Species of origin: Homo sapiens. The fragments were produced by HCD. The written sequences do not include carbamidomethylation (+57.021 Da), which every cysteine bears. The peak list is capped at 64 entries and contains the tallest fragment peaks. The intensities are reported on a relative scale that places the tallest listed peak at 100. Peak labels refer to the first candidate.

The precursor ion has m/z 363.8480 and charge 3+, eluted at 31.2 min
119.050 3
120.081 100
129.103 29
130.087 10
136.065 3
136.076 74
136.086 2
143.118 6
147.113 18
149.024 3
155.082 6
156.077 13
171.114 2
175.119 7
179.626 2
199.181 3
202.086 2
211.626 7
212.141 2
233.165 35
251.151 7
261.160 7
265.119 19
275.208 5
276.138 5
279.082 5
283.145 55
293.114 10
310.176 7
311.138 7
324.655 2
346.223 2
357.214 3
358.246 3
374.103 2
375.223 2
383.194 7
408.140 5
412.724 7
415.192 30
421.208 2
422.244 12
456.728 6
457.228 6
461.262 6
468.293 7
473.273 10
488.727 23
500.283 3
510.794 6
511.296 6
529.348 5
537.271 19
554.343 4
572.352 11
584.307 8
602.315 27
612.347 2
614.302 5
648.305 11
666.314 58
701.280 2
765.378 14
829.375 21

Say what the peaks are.
- y1 +K, 147.11
- y2 +K, 275.21
- y3 +M(ox), 422.24
- y3 2+, 211.63
- y4 +D, 537.27
- y5 +E, 666.31
- y6 +Y, 829.38
- y6 2+, 415.19
- y7 2+ +F, 488.73
- b2 +LF, 261.16
- y1-H2O, 129.10
- y1-NH3, 130.09
- y3-CH4SO, 358.25
- y3-CH4SO 2+, 179.63
- y4-CH4SO, 473.27
- y5-CH4SO, 602.32
- y5-H2O, 648.31
- y5-H2O 2+, 324.66
- y6-CH4SO, 765.38
- y6-CH4SO 2+, 383.19
- y7-CH4SO 2+, 456.73
- a2, 233.17
- YE-CO internal, 265.12
- M(ox)K internal, 276.14
- FY-CO internal, 283.15
- YE internal, 293.11
- FY internal, 311.14
- YED internal, 408.14
- Imm-F, 120.08
- Imm-Y, 136.08
- y7-CH4SO 2+ isotope, 457.23

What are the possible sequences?
LFYEDM(ox)KK [almost certain, 99%]